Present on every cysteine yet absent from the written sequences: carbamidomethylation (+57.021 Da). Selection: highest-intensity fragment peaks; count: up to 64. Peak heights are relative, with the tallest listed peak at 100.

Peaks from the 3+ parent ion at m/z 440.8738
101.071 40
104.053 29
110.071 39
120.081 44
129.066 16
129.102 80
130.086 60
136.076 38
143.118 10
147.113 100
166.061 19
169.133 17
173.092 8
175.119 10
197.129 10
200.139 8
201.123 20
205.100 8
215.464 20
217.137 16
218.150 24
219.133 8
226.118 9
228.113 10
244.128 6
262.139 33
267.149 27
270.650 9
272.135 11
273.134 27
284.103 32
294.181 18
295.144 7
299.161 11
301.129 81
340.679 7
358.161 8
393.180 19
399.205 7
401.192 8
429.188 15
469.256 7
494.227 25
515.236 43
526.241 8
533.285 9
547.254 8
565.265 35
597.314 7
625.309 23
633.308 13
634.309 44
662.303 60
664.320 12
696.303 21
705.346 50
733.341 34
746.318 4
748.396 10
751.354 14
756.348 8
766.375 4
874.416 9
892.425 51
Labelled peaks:
m/z 147.113: y1+
m/z 262.139: y2+
m/z 393.180: y3+
m/z 494.227: y4+
m/z 565.265: y5+
m/z 696.303: y6+
m/z 892.425: y8+
m/z 129.066: b2+
m/z 429.188: b4+
m/z 526.241: b5+
m/z 625.309: b6+
m/z 756.348: b7+
m/z 129.102: y1-H2O+
m/z 130.086: y1-NH3+
m/z 244.128: y2-H2O+
m/z 547.254: y5-H2O+
m/z 874.416: y8-H2O+
m/z 101.071: a2+
m/z 401.192: a4+
m/z 597.314: a6+
m/z 399.205: internal PVMA
m/z 104.053: imm M
m/z 110.071: imm H
m/z 136.076: imm Y
Top candidate: GAYHPVMATMDK
ID confidence: 99%
Mods: none; Molecular formula: C57H89N15O17S2; Precursor mass error: -0.5 ppm; Share of listed intensity explained: 47%; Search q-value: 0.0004; Precursor neutral mass: 1319.600 Da; Order not shown by the fragments: G1-A2, Y3-H4

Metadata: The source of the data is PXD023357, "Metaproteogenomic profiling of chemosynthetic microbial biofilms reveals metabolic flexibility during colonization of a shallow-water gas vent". Sample details: organism: microbial mat metagenome (Epsilon- and Gammaproteobacteria); material: filamentous microbial biofilm; setting: shallow-water marine gas vent, about 3 m depth; extract: total protein, Laemmli buffer and urea, in-gel trypsin digest; method: label-free nanoLC-MS/MS, C18, Q Exactive HF, data-dependent acquisition. The proteins underwent trypsin digestion.